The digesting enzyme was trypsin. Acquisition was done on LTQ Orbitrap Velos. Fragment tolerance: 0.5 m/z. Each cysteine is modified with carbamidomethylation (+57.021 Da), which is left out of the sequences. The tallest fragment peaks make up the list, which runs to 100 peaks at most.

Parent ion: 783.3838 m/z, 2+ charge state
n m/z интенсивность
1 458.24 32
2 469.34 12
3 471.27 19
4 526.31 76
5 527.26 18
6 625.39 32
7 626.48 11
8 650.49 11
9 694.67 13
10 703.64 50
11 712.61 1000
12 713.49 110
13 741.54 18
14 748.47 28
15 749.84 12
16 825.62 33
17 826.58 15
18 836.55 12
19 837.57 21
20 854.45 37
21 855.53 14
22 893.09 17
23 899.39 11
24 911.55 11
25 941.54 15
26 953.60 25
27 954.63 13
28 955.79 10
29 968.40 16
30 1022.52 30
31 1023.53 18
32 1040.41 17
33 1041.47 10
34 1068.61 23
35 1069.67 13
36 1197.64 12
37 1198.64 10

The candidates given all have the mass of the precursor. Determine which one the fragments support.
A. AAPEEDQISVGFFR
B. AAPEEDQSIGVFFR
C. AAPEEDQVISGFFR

A, sequence AAPEEDQISVGFFR.

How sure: 99%
Fragment assignments: 469.34 [y3], 526.31 [y4], 527.26 [y4 iso1], 625.39 [y5], 626.48 [y5 iso1], 703.64 [y12-18(2+)], 712.61 [y12(2+) or y6], 825.62 [y7], 826.58 [y7 iso1], 837.57 [b8-17], 854.45 [b8], 855.53 [b8 iso1], 953.60 [y8], 954.63 [y8 iso1], 1022.52 [b10-18], 1068.61 [y9], 1069.67 [y9 iso1]